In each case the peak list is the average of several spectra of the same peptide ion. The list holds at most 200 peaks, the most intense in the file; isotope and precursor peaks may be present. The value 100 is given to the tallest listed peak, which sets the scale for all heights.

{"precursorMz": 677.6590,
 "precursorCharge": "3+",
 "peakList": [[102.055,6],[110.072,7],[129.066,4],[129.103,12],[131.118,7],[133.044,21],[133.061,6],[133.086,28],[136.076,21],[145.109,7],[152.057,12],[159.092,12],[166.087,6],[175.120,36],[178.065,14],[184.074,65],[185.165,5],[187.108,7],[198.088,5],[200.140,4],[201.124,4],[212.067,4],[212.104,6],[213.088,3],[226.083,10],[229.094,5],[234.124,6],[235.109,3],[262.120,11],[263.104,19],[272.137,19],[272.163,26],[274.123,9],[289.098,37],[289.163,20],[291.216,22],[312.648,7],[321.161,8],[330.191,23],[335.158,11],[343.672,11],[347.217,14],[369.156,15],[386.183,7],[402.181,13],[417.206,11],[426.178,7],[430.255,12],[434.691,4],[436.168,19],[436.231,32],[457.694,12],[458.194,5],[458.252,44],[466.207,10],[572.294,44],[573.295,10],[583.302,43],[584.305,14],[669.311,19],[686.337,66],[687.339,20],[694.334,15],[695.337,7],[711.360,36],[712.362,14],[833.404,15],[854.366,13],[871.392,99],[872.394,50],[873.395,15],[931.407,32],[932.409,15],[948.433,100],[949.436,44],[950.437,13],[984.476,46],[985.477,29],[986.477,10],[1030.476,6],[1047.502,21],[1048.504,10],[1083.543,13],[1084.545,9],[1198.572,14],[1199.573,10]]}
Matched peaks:
- y1, 175.120
- y2, 289.163
- y3, 436.231
- y4, 583.302
- y5, 711.360
- y6, 871.392
- y7, 984.476
- y8, 1083.543
- y9, 1198.572
- b2, 330.191
- b3, 458.252
- b4, 572.294
- b5, 686.337
- b6, 833.404
- b7, 948.433
- b8, 1047.502
- y2-NH3, 272.137
- y5-NH3, 694.334
- y6-NH3, 854.366
- b5-NH3, 669.311
- b7-NH3, 931.407
- b8-NH3, 1030.476
- a3, 430.255
- internal-NN, 229.094
- internal-NF-CO, 234.124
- internal-FD-CO, 235.109
- internal-NF, 262.120
- internal-FD, 263.104
- internal-IC(+57.02), 274.123
- internal-C(+57.02)Q, 289.098
- internal-IC(+57.02)Q, 402.181
- internal-C(+57.02)QF, 436.168
- imm C(cam), 133.044
- tag ion, 145.109
- b4 13C, 573.295
- y4 13C, 584.305
- b5 13C, 687.339
- y5-NH3 13C, 695.337
- y5 13C, 712.362
- y6 13C, 872.394
- y6 13C2, 873.395
- b7-NH3 13C, 932.409
- b7 13C, 949.436
- b7 13C2, 950.437
- y7 13C, 985.477
- y7 13C2, 986.477
- b8 13C, 1048.504
- y8 13C, 1084.545
- y9 13C, 1199.573
Assignment: (+144.10)-ANQNNFDVIC(+57.02)QFFNR - 99%
Share of listed intensity explained: 74% | Backbone bonds with an ion: 13 of 14 | Stretches of unproven order: A1-N2

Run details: The specimen is from Plasmodium falciparum. The data were collected using HCD fragmentation.